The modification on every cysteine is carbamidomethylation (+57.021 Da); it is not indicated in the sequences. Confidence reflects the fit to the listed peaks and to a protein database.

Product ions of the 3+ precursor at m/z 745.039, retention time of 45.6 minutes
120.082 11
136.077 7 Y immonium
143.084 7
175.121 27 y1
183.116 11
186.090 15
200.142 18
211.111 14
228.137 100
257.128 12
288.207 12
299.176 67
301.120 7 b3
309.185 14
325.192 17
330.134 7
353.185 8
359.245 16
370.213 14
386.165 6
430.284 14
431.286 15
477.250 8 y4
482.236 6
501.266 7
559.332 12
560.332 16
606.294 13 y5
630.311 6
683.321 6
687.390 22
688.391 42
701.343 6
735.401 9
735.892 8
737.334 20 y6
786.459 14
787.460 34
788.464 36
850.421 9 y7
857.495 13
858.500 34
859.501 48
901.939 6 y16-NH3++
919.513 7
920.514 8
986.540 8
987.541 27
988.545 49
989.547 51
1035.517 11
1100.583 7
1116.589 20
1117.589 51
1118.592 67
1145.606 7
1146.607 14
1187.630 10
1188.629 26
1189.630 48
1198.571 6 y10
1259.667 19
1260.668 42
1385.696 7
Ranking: {"GENIQLSHGVYGQLMESTNR": "very likely"}
Molecular formula: C93H149N29O33S | Intensity explained: 8% | Backbone bonds with an ion: 7 of 19 | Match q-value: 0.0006 | From protein: Oligopeptidase F (pepF, A0A5F0MEF8) | Taxon: Carnobacterium divergens | Order not shown by the fragments: G1-N3, I4-V10, Y11-Q13, S17-N19

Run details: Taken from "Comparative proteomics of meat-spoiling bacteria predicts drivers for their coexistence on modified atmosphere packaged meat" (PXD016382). Experimental condition: material: bacterial cells; medium: meat simulation medium; time: exponential growth phase. Proteolysis was carried out with trypsin. Recorded with HCD fragmentation (instrument: Q Exactive HF-X).